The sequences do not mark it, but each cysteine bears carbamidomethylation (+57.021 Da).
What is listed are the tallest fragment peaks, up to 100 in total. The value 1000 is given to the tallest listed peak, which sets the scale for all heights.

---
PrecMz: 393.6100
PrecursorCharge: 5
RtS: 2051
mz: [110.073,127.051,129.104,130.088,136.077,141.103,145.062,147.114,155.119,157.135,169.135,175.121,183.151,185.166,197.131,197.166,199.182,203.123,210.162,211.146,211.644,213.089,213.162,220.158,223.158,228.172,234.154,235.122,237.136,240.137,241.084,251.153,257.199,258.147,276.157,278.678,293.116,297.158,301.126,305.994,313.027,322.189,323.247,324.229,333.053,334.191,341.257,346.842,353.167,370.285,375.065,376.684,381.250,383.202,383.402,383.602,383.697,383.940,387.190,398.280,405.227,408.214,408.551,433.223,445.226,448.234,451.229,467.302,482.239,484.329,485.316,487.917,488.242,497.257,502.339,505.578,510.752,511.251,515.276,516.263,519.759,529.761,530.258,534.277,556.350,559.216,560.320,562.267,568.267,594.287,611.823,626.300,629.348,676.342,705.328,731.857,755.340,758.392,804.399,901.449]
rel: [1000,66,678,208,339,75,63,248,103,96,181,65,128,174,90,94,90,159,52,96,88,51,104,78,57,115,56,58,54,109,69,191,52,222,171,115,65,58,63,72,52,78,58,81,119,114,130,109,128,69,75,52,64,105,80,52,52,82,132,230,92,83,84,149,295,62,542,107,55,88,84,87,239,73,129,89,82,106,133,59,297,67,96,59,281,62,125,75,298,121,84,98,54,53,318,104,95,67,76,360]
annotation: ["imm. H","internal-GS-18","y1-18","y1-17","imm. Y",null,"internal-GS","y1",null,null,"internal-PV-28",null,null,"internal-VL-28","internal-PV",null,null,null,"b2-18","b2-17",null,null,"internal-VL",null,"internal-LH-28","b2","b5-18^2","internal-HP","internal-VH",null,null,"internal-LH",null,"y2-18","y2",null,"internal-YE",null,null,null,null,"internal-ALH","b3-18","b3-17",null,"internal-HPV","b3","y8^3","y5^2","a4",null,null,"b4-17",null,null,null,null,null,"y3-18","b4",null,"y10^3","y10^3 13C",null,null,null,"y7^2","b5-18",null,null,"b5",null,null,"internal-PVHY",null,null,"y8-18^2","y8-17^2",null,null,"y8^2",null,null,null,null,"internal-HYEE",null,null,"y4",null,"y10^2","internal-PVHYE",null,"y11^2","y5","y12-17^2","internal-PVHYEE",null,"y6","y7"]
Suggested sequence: KVLGSQEALHPVHYEEK
Assignment confidence: 0.90
Other contenders: nothing close
Modified residues: none
Chemical formula: C88H138N24O27
Theoretical neutral mass: 1963.0163 Da
Intensity explained: 65%
Cleavages seen: 13 of 16
Source protein: Amine oxidase [flavin-containing] A (MAOA, P21397)
Taxon: Homo sapiens
Observed mass: 1963.014 Da

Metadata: The sample was sourced from Homo sapiens. Ion dissociation was performed by HCD.